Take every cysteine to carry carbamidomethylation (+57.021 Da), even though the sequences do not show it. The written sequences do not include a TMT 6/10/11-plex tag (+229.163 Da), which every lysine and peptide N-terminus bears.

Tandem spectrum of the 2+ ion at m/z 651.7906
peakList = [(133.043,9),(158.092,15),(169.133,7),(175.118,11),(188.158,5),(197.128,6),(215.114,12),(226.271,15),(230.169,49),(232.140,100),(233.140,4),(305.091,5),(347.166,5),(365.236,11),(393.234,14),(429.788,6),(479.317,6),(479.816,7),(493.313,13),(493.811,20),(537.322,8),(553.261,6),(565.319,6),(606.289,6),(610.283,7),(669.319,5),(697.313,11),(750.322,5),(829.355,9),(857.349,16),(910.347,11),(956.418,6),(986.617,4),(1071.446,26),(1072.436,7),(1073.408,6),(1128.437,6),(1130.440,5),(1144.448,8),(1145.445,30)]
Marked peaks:
- 175.118: y1
- 232.140: y2
- 347.166: y3
- 750.322: y7
- 910.347: y8
- 393.234: b1
- 553.261: b2
- 610.283: b3
- 697.313: b4
- 857.349: b5
- 956.418: b6
- 1071.446: b7
- 158.092: y1-NH3
- 215.114: y2-NH3
- 365.236: a1
- 669.319: a4
- 829.355: a5
- 305.091: CGS internal
- 133.043: imm. C(cam)
- 230.169: cleaved tag
- 233.140: y2 isotope
Proposed peptide: YCGSCVDGR (firm, 99%)
Chemical formula: C49[13C]4H84N15[15N]O18S2; Mass error: -2.2 ppm; Backbone bonds with an ion: 8 of 8; Source protein: CCN family member 1 (CCN1, O00622); Position in protein: 313-321; Species: Homo sapiens; Measured neutral mass: 1301.567 Da

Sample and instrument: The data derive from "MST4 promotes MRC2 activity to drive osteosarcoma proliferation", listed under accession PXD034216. The sample was sourced from Homo sapiens. Recorded for this sample: strain: SaOS-2; material: osteosarcoma cells; tmt mix: MST4 overexpression and empty vector control, three replicates each. The digesting enzyme was trypsin. Fragmentation: HCD; instrument: Orbitrap Fusion.